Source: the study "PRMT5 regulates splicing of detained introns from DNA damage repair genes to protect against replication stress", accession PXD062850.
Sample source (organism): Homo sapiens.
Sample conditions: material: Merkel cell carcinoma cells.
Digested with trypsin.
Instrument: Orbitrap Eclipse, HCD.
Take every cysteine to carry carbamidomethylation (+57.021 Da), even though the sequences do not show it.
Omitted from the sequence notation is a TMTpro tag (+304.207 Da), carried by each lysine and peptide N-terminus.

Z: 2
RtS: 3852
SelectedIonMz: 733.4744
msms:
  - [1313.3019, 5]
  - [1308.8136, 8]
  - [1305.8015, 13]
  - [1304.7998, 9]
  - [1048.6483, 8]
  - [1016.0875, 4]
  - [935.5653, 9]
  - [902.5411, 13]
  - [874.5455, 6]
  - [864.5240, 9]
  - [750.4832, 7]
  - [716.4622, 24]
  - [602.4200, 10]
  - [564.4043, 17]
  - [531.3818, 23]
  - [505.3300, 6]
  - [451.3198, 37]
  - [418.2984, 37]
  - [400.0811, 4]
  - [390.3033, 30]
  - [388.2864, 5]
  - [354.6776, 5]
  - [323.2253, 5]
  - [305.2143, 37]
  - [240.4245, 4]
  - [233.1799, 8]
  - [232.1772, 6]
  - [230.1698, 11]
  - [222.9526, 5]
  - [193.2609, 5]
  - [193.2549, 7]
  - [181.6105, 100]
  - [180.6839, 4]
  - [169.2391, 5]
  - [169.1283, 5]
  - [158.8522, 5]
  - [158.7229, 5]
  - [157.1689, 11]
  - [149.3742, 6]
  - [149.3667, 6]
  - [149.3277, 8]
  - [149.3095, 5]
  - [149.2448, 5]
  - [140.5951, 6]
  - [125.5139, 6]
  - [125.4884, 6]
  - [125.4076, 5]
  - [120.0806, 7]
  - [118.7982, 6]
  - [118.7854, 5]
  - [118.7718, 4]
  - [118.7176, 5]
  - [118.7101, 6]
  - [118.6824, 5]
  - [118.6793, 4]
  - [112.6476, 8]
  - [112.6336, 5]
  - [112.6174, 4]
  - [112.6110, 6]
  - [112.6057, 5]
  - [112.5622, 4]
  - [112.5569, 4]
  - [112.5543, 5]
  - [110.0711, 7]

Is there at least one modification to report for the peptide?
No modification to report.

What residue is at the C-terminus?
Lysine [K].

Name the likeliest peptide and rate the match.
ILANWLK [very high]

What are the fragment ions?
mz,ion
305.2143,tag ion
390.3033,a1
418.2984,b1
451.3198,y1
531.3818,b2
564.4043,y2
602.4200,b3
716.4622,b4
750.4832,y3
864.5240,y4
874.5455,a5
902.5411,b5
935.5653,y5
1048.6483,y6